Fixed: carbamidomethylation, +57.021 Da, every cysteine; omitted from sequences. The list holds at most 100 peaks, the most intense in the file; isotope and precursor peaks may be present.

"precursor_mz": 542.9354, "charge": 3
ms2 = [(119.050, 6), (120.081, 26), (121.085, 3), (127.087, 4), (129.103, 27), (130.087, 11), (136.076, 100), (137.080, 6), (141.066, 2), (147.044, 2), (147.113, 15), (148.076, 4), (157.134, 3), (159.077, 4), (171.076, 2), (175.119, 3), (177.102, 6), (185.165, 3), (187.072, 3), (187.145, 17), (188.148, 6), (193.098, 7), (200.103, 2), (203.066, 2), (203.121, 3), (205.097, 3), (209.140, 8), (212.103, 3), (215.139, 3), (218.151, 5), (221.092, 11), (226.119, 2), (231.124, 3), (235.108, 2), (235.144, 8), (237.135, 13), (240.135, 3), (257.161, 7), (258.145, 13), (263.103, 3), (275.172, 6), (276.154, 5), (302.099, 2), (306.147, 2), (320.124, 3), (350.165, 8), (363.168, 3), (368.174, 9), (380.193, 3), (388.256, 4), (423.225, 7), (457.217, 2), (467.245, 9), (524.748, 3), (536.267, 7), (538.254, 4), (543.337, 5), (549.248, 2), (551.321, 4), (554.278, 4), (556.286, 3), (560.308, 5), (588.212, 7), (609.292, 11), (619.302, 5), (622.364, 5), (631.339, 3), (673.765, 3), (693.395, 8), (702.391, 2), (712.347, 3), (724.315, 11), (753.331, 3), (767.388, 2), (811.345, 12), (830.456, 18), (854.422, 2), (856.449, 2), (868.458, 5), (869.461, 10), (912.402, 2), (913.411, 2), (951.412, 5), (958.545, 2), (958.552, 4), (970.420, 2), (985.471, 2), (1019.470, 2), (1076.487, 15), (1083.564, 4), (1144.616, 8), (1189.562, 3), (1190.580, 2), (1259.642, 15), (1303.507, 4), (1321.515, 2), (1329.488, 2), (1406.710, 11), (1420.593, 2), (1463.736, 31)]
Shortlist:
  YGFDADKHAAYIQK (99%)
Chemical formula: C75H107N19O22 | Precursor neutral mass: 1625.784 Da
Peak annotations:
120.081: immonium F
121.085: immonium F 13C
129.103: y1-H2O
130.087: y1-NH3
136.076: immonium Y
137.080: immonium Y 13C
147.113: y1
159.077: internal DA-CO
177.102: internal GF-CO
187.072: internal DA
193.098: a2
205.097: internal GF
221.092: b2
235.108: internal AY
257.161: y2-H2O
258.145: y2-NH3
263.103: internal FD
275.172: y2
302.099: internal DAD
306.147: internal AAY
320.124: internal GFD
388.256: y3
551.321: y4
622.364: y5
693.395: y6
830.456: y7
958.545: y8
1076.487: b10
1144.616: y10
1259.642: y11
1406.710: y12
1463.736: y13

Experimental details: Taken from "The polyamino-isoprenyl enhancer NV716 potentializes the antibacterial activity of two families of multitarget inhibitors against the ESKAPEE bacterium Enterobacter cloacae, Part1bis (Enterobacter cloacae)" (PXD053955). Species sampled: Enterobacter cloacae. The sample: strain: ATCC 23355; material: cell lysate; extract: streptavidin enrichment of click-labelled proteins. The enzyme used for digestion was trypsin. Acquisition was done on Q Exactive Plus. Charge deconvolution was applied to those fragments whose charge was readable.